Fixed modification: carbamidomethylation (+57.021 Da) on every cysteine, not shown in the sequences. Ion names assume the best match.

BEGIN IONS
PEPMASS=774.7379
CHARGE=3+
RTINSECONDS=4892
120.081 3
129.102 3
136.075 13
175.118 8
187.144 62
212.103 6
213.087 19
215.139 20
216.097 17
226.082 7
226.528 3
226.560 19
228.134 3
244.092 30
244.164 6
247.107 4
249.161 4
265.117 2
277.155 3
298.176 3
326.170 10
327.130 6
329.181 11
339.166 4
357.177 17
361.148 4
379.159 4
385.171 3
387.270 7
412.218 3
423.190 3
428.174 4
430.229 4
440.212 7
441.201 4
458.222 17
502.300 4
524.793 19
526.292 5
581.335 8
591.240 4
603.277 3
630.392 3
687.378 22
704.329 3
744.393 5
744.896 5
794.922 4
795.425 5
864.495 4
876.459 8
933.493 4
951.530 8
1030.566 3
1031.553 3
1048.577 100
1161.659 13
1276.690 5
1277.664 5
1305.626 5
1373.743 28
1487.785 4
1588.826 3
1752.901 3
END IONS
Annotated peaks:
120.081,imm F
136.075,imm Y
175.118,y1
187.144,a2
212.103,int(NP)
213.087,int(PD)
215.139,b2
216.097,int(TN)
226.082,int(NE-H2O)
228.134,int(LN)
244.092,int(NE)
247.107,int(YT-H2O)
249.161,int(IY-CO)
265.117,int(YT)
277.155,int(IY)
298.176,int(IPS)
326.170,int(PDI)
327.130,int(NPD)
329.181,b3
339.166,int(LNE-H2O)
357.177,int(LNE)
361.148,int(YTN-H2O)
379.159,int(YTN)
387.270,y3
428.174,int(TNPD)
430.229,a4
440.212,b4-H2O
441.201,b4-NH3
458.222,b4
502.300,y4
524.793,y9++
581.335,y10++
630.392,y5
687.378,y12++
744.393,y13++
744.896,y13++ 13C
794.922,y14++
795.425,y14++ 13C
864.495,y7
876.459,y15++
951.530,y8
1030.566,y9-H2O
1031.553,y9-NH3
1048.577,y9
1161.659,y10
1276.690,y11
1373.743,y12
1487.785,y13
1588.826,y14
Leading candidate: TLNEIYTNPDIPSSFKDVIR
How sure: almost certain
Also possible: n/a
PTMs: none; Elemental formula: C104H164N26O34; Monoisotopic mass: 2321.1903 Da; From protein: Peptide ABC transporter substrate-binding protein (CBS1_06675, A0ABX5QSF3); Residues: 124-143; Neutral mass: 2321.192 Da; Peptide ends: one end was not made by the enzyme

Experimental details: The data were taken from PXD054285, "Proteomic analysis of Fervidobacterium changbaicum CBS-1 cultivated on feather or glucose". The sample comes from Fervidobacterium changbaicum. Sample details: strain: CBS-1; genome: CP026721. Digested with trypsin. The instrument was Orbitrap Exploris 480.